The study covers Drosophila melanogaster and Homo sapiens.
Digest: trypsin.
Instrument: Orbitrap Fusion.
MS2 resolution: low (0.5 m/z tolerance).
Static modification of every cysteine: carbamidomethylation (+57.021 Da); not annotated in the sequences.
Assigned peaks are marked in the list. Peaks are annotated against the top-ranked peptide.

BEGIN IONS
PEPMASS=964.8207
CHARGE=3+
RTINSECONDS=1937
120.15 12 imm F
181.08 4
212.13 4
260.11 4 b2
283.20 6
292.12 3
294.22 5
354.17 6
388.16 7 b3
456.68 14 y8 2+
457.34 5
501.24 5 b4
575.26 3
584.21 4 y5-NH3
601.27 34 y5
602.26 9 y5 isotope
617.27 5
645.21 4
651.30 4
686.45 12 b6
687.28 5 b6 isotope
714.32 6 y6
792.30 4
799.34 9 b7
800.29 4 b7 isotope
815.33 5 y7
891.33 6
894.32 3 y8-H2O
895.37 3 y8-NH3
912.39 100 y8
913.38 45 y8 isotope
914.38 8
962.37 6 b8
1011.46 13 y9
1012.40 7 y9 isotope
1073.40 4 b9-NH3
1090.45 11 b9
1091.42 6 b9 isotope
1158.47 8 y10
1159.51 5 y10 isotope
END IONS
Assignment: MQQLGQIYQPNAASGFFVPTLPSNQR - secure
Modifications: none; Elemental formula: C129H198N36O38S; Mass error: +0.5 ppm; Share of listed intensity explained: 83%; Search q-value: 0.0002; Residues the ladder does not order: M1-Q2, G5-Q6, P10-F16, P22-R26